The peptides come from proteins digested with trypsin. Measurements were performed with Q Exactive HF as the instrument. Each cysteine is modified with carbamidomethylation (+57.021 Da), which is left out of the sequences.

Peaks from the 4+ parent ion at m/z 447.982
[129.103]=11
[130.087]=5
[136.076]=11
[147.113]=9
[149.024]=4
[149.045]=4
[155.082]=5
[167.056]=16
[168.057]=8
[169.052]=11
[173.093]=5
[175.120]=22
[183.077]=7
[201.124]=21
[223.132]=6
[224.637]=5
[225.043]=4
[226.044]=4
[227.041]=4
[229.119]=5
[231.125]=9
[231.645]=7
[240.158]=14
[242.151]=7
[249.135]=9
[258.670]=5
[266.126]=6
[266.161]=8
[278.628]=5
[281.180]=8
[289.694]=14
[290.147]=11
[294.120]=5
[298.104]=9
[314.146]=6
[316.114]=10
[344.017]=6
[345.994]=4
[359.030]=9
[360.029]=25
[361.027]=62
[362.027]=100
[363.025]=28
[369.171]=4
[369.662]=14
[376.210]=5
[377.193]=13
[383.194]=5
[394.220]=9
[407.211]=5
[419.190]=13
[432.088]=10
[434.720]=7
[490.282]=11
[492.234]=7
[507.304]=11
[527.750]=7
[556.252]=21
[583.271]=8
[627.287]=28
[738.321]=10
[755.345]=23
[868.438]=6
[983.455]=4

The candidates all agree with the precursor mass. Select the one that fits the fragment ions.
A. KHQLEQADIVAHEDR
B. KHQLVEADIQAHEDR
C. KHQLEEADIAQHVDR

B
Matched b and y ions per candidate: 10 for A, 16 for B and 6 for C.

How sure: 99%
Identified fragments: y1 (175.120); b2-17 (249.135); b2 (266.161); y4^2 (278.628); y2 (290.147); int. EAD-18 (298.104); y5^2 (314.146); int. EAD (316.114); y6-18^2 (369.171); y6-17^2 (369.662); b3-18 (376.210); b3-17 (377.193); b3 (394.220); y3 (419.190); y7^2 (434.720); b4-17 (490.282); y8^2 (492.234); b4 (507.304); y9^2 (527.750); y4 (556.252); y10-18^2 (583.271); y5 (627.287); y6-17 (738.321); y6 (755.345); y7 (868.438); y8 (983.455)